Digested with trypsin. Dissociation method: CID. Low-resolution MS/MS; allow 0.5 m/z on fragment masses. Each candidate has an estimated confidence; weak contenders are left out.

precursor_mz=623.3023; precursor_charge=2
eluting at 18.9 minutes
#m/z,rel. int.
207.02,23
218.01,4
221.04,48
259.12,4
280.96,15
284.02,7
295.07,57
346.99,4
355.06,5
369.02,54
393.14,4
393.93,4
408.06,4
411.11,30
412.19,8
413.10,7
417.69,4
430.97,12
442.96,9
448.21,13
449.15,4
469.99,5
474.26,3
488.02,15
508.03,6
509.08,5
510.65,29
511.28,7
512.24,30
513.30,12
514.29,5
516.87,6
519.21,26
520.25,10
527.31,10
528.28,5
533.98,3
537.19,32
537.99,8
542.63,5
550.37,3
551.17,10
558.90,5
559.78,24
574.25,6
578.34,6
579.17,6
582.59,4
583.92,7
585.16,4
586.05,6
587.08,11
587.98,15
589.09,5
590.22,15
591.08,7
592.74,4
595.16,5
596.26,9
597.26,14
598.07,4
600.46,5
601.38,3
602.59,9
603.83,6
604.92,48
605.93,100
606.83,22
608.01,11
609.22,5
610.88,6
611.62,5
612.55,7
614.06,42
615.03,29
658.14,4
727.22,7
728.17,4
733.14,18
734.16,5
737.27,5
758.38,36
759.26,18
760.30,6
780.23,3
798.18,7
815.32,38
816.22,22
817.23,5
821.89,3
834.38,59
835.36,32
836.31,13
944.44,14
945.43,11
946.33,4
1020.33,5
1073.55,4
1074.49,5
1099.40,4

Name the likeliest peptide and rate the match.
1) ATEEGPAAATEAK [99%]

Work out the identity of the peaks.
p-H2O++	614.06
y9+	815.32
y8+	758.38
y11++	537.19
y5+	519.21
y9+ iso1	816.22
y8+ iso1	759.26
y12++	587.98
y6+	590.22
b5+	488.02
y10+	944.44
y4+	448.21
b4+	430.97
y5+ iso1	520.25
y6+ iso1	591.08
b3-H2O+	284.02
b8+	727.22
y3+	346.99
y11+	1073.55
y4+ iso1	449.15
y2+	218.01
b12+	1099.40
b8+ iso1	728.17
b9-H2O+	780.23

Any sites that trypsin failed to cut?
No, none.

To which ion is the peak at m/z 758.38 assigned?
Peak at m/z 758.38, assigned y8+: the last 8 residues (PAAATEAK), charge 1+.

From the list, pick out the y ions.
y2, y3, y4, y5, y6, y8, y9, y10, y11 and y12.